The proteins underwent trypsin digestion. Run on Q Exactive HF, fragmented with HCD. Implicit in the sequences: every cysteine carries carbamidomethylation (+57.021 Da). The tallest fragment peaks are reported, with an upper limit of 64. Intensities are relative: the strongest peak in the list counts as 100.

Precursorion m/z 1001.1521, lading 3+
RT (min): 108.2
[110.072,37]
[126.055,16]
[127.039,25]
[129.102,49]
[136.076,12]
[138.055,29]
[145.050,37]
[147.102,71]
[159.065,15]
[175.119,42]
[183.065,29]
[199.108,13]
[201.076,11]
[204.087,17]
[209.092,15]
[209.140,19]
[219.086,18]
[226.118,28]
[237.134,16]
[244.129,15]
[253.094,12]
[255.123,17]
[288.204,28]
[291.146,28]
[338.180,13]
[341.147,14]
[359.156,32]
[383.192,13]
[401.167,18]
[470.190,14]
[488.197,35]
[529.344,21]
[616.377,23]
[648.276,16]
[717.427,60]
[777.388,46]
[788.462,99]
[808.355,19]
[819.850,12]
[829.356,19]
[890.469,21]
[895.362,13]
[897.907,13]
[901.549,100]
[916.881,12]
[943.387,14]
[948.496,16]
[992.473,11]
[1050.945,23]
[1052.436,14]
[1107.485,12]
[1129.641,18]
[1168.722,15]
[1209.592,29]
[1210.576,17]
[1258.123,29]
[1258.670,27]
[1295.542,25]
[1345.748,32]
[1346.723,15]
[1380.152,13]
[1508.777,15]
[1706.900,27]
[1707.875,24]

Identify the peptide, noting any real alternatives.
* DKDEPDTNKHDPTYSEEVLATSGALLR | 0.99

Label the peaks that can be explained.
m/z 110.072: imm(H)
m/z 136.076: imm(Y)
m/z 175.119: y1
m/z 199.108: int. PT
m/z 226.118: b2-18
m/z 244.129: b2
m/z 253.094: int. HD
m/z 288.204: y2
m/z 341.147: b3-18
m/z 359.156: b3
m/z 401.167: b7^2
m/z 470.190: b4-18
m/z 488.197: b4
m/z 529.344: y5
m/z 616.377: y6
m/z 648.276: b11^2
m/z 717.427: y7
m/z 788.462: y8
m/z 819.850: b14-18^2
m/z 901.549: y9
m/z 1050.945: b18^2
m/z 1107.485: b19^2
m/z 1129.641: y11
m/z 1295.542: b11
m/z 1345.748: y13
m/z 1508.777: y14
m/z 1706.900: y16

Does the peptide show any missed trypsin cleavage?
2 missed: after K2 and K9.

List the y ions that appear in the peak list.
y1, y2, y5, y6, y7, y8, y9, y11, y13, y14 and y16.

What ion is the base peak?
For m/z 901.549, the assignment is y9: the last 9 residues (LATSGALLR), charge 1+.

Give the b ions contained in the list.
b2, b3, b4, b7, b11, b18 and b19.